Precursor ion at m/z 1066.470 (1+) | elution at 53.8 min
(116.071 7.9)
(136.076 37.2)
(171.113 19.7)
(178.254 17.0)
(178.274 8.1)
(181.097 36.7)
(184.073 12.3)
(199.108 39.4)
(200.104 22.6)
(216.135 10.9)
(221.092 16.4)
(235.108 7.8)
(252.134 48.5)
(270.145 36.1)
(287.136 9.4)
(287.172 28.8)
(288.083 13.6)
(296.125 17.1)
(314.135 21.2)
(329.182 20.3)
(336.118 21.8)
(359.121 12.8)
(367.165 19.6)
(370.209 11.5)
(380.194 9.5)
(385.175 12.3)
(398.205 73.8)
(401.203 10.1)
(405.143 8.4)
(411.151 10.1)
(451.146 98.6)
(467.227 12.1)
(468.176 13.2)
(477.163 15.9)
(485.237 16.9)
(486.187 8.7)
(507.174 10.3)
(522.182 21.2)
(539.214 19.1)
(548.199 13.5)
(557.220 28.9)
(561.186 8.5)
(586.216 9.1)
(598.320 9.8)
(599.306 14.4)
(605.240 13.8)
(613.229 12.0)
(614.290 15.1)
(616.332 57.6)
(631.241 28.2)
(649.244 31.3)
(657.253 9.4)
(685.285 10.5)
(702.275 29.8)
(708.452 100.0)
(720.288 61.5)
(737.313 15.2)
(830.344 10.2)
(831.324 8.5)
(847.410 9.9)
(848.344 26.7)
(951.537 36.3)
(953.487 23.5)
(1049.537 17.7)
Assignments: 616.332 (y6), 221.092 (b2 +YG), 336.118 (b3 +D), 451.146 (b4 +D), 548.199 (b5 +P), 649.244 (b6 +T), 720.288 (b7 +A), 848.344 (b8 +Q), 329.182 (y3-H2O), 598.320 (y6-H2O), 599.306 (y6-NH3), 631.241 (b6-H2O), 702.275 (b7-H2O), 831.324 (b8-NH3), 252.134 (int. PTA-H2O), 270.145 (int. PTA), 287.136 (int. AQS), 288.083 (int. GDD), 296.125 (int. DPT-H2O), 314.135 (int. DPT), 398.205 (int. PTAQ), 485.237 (int. PTAQS), 136.076 (imm. Y)
ID: YGDDPTAQSL 99%
Modified residues: none
Molecular formula: C45H67N11O19
Calculated mass: 1065.4615 Da
Matched intensity: 50%
Bond coverage: 7 of 9
Measured neutral mass: 1065.463 Da
Order taken from the database: Y1-G2, S9-L10

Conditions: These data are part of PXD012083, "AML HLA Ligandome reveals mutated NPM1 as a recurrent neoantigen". The sample comes from Homo sapiens. The sample: clinical group: acute myeloid leukemia; extract: HLA-bound peptides (immunoprecipitation). The analysis was done without digesting the sample with a protease. Fragmentation = HCD.